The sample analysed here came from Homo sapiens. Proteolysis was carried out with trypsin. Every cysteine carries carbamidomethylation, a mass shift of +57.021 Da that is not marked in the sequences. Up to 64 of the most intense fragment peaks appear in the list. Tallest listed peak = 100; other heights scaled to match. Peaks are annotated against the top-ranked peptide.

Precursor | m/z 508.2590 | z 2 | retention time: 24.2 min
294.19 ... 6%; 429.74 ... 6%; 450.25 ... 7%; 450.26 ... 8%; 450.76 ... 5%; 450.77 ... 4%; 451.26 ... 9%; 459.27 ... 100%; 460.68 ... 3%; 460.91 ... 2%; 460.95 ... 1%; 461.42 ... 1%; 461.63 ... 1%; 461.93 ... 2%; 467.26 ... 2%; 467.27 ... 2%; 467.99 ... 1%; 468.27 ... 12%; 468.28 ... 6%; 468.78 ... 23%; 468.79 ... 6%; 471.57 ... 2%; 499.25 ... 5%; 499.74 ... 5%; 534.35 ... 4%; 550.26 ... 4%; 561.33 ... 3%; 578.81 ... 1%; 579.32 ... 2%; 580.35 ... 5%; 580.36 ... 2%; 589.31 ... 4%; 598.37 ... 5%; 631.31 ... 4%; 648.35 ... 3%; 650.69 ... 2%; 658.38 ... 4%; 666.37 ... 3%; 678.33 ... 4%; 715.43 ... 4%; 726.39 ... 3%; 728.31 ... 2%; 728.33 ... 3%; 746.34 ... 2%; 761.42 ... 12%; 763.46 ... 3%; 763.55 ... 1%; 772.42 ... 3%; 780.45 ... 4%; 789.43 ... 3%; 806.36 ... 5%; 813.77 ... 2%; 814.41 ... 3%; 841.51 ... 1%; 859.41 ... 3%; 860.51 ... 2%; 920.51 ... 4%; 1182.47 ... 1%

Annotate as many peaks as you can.
451.26 -> y3, 579.32 -> y5, 746.34 -> y6, 859.41 -> y7, 678.33 -> b6, 648.35 -> y6-H3PO4, 728.31 -> y6-H2O, 761.42 -> y7-H3PO4, 467.27 -> b5-H3PO4, 580.36 -> b6-H3PO4, 459.27 -> precursor-H3PO4^2, 499.25 -> precursor-H2O^2, 499.74 -> precursor-NH3^2

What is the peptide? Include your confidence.
RLS[+79.9663]AGLYR
Chance of being right: 0.99

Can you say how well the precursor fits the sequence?
That is an error of +2.2 ppm, since the calculated m/z is 508.2579.